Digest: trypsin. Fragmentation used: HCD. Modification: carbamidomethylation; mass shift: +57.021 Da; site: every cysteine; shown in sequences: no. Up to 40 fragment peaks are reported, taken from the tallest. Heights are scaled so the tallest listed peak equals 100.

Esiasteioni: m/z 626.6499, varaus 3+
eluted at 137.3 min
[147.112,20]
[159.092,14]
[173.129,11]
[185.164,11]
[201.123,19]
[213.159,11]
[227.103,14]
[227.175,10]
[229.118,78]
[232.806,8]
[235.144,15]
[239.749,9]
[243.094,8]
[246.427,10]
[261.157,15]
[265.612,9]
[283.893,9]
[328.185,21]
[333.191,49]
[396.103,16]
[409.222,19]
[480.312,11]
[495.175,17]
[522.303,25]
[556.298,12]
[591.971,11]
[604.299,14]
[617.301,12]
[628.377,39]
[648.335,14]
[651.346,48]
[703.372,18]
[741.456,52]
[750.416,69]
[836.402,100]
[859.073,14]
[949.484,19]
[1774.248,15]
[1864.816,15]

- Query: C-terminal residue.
  Lysine, written K.

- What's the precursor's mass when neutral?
  By the relation M = (m/z − 1.00728) × 3, M is 1876.928 Da.

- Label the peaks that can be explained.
  836.402 is y7+, 229.118 is b2+, 333.191 is y2+, 328.185 is b3+, 147.112 is y1+, 949.484 is y8+, 201.123 is a2+, 703.372 is b6+, 648.335 is y5+, 159.092 is imm W, 227.103 is int(PE), 556.298 is b5+, 185.164 is int(VL-CO), 213.159 is int(VL)

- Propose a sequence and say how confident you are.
  VEVLDFPELGMESVWK
Certainty: high, 99%

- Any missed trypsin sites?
  Missed sites: 0.

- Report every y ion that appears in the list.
  y1, y2, y5, y7 and y8.